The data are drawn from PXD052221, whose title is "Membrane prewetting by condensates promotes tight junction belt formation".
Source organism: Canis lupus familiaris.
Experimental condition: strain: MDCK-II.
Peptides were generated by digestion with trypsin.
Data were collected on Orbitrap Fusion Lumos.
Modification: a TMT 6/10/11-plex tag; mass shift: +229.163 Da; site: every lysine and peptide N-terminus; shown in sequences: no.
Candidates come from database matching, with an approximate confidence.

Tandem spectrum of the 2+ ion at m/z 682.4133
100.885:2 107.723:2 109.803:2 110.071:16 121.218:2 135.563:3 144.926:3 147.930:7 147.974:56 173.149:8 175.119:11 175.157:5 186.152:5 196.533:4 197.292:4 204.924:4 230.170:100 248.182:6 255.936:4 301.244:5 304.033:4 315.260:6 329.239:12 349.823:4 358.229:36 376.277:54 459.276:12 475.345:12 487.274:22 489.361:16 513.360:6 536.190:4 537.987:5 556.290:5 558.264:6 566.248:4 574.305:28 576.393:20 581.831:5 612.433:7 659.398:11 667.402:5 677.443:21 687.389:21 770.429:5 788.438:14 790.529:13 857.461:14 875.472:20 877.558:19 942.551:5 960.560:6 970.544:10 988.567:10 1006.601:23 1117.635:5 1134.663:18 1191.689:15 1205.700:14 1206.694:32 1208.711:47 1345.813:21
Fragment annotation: y1+ 376.277 | y2+ 489.361 | y3+ 576.393 | y4+ 677.443 | y5+ 790.529 | y6+ 877.558 | y7+ 1006.601 | b1+ 358.229 | b2+ 487.274 | b3+ 574.305 | b4+ 687.389 | b5+ 788.438 | b6+ 875.472 | b3-H2O+ 556.290 | b5-H2O+ 770.429 | b6-H2O+ 857.461 | b7-H2O+ 970.544 | a2+ 459.276 | a4+ 659.398 | whole tag 230.170
Possible sequences:
1. QESLTSLK [99%]
Formula: C54[13C]8H108N12[15N]2O19
Precursor error: -0.3 ppm
Matched intensity: 53%
Bonds covered: 7 of 7
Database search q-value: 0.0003
Protein match: Tyrosine-protein phosphatase non-receptor type 13 (PTPN13, A0A8C0MGR5)
Taxon: Canis lupus
Measured neutral mass: 1362.812 Da